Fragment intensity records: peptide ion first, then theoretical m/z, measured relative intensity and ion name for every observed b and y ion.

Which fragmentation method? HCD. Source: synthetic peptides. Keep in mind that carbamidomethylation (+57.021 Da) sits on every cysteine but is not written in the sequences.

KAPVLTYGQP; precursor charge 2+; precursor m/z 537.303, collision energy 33
[116.071,100] = y1
[200.139,4] = b2
[244.129,1] = y2
[297.192,1] = b3
[301.151,1] = y3
[305.700,1] = b6++
[387.231,1] = b7++
[396.261,5] = b4
[415.742,2] = b8++
[479.771,1] = b9++
[509.345,11] = b5
[565.262,1] = y5
[610.392,18] = b6
[773.456,11] = b7
[830.477,9] = b8
[874.467,1] = y8
[958.536,18] = b9

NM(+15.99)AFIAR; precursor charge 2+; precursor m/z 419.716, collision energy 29
[175.119,17] = y1
[246.156,23] = y2
[253.658,1] = y4++
[262.086,27] = b2
[333.123,7] = b3
[359.240,35] = y3
[362.694,2] = y6++
[480.191,1] = b4
[506.309,92] = y4
[577.346,100] = y5
[724.381,3] = y6

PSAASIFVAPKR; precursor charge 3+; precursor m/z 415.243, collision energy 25
[175.119,11] = y1
[185.092,15] = b2
[200.637,12] = y3++
[236.156,19] = y4++
[256.129,6] = b3
[285.690,12] = y5++
[303.214,2] = y2
[327.166,15] = b4
[359.224,24] = y6++
[400.267,78] = y3
[414.198,19] = b5
[415.766,7] = y7++
[459.282,15] = y8++
[471.304,100] = y4
[494.801,17] = y9++
[527.282,28] = b6
[530.319,28] = y10++
[570.372,84] = y5
[573.835,56] = y11++
[674.351,30] = b7
[717.441,59] = y6
[773.419,4] = b8
[830.525,7] = y7
[917.557,7] = y8
[988.594,3] = y9